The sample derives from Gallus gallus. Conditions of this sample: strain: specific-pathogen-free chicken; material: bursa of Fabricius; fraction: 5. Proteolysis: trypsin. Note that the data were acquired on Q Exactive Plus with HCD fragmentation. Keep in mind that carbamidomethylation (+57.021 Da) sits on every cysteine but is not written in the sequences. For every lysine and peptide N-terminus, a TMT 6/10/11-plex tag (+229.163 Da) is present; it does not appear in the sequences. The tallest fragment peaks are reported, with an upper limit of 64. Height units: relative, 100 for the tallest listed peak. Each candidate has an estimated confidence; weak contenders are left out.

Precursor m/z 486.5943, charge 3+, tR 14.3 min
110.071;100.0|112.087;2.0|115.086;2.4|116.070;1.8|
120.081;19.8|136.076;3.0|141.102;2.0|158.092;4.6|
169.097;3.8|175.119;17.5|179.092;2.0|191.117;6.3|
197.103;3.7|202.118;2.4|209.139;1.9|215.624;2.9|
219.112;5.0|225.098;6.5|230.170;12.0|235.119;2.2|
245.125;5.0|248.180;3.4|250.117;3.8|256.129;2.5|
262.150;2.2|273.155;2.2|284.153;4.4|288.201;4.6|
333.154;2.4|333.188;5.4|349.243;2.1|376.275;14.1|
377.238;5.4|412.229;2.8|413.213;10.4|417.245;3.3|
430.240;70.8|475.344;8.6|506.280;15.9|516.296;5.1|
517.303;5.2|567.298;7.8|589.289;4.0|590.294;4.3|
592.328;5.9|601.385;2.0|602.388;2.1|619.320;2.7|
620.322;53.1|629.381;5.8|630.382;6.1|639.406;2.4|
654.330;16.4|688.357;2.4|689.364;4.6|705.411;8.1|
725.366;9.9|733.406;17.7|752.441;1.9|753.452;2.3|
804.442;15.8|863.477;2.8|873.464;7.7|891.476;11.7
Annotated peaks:
y1 +R 175.119
y2 +S 262.150
y3 +A 333.188
y4 +P 430.240
y4^2 215.624
y5 +H 567.298
y5^2 284.153
y6 +S 654.330
y7 +A 725.366
b1 +F 377.238
b2 +E 506.280
b3 +N 620.322
b4 +I 733.406
b5 +A 804.442
b6 +S 891.476
y1-NH3 158.092
y2-NH3 245.125
y4-H2O 412.229
y4-NH3 413.213
b6-H2O 873.464
a1 349.243
a3 592.328
a4 705.411
a6 863.477
internal PA-CO 141.102
internal PA 169.097
internal SH-CO 197.103
internal SH 225.098
internal HP 235.119
internal PAS 256.129
immonium H 110.071
immonium R-NH3 112.087
immonium F 120.081
intact tag 230.170
Rank 1: FENIASHPASR
How sure: 0.99
PTMs: only the fixed ones
Calculated mass: 1456.7626 Da
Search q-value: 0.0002
From protein: Pre-mRNA cleavage complex 2 protein Pcf11 (PCF11, A0A8V0Y3A9)
Position in protein: 1265-1275
Species: Gallus gallus
Precursor neutral mass: 1456.761 Da
Residues whose order the peaks leave open: none